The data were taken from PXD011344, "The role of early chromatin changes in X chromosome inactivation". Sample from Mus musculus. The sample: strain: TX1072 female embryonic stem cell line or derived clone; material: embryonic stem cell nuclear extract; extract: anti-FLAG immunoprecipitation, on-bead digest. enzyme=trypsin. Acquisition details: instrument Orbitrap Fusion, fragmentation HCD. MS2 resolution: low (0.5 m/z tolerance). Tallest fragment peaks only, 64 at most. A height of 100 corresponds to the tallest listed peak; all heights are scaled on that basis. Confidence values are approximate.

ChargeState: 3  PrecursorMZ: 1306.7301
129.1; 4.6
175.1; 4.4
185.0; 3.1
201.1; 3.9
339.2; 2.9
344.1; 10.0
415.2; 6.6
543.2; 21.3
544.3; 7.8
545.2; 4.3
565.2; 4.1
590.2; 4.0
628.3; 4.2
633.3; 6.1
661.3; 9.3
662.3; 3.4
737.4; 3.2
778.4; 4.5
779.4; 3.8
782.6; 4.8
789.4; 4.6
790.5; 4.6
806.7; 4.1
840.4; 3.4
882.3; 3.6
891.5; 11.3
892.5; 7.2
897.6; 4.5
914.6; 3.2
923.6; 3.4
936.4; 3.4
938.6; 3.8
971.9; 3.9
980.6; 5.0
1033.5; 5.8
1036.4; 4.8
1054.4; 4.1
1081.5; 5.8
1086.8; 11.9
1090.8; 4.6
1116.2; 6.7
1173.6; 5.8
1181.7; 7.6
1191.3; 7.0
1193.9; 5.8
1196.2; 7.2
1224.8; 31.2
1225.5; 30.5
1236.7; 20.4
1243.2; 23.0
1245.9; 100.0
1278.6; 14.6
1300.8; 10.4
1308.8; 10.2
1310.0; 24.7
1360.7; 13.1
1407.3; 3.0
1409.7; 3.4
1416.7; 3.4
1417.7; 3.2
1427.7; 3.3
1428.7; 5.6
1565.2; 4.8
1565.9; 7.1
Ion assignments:
y1: 175.1
y7: 891.5
y12: 1427.7
y26^2: 1416.7
y29^2: 1565.2
y34^3: 1224.8
b3: 344.1
b5: 590.2
b6: 661.3
b7: 789.4
b24^2: 1245.9
y12-H2O: 1409.7
b19-H2O^2: 980.6
b24-H2O^2: 1236.7
a6: 633.3
b10 or y30^3: 1086.8
b6 iso1: 662.3
y7 iso1: 892.5
Interpretation: VFPMDAKPSLLTPPGSILISSPIKPNPLDLPQLQHR as its M+1 isotope (likely); else VFPMDAKPSLLTPPGSILISSPIKPNPLDLPQLQ(deam)HR (unlikely)
Neutral mass: 3917.168 Da (M+1 peak)